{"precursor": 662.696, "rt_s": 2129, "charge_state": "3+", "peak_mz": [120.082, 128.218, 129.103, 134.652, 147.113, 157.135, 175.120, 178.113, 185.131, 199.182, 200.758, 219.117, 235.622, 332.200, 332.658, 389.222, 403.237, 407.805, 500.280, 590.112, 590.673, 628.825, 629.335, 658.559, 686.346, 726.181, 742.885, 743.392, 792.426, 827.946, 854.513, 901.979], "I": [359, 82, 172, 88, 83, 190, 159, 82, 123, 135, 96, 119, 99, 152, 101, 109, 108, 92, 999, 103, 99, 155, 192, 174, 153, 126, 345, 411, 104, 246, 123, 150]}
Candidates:
  ALFAVLDAADPAFAANRPR - probable, 90%
Molecular formula: C90H140N26O25 | Calculated monoisotopic mass: 1985.0483 Da | Explained intensity: 61% | Cleavages seen: 8 of 18 | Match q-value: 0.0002 | Precursor neutral mass: 1985.066 Da
Fragment annotation:
m/z 175.120: y1
m/z 500.280: y9²⁺
m/z 628.825: y12²⁺
m/z 686.346: y13²⁺
m/z 742.885: y14²⁺
m/z 792.426: y15²⁺
m/z 827.946: y16²⁺
m/z 185.131: b2
m/z 332.200: b3
m/z 403.237: b4
m/z 157.135: a2
m/z 120.082: imm F
m/z 743.392: y14²⁺ isotope

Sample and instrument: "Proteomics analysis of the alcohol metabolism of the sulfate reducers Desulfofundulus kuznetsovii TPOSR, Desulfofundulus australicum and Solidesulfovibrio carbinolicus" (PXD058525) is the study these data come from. Sample conditions: material: cells; genotype: wild type; treatment: electron donor: ethanol; dose: 20 mM; medium: sulfate basal medium with cobalt and vitamin B12; time: mid-exponential phase. Digestion was done with trypsin. For these measurements the instrument was Orbitrap Exploris 480 and fragmentation was done by HCD.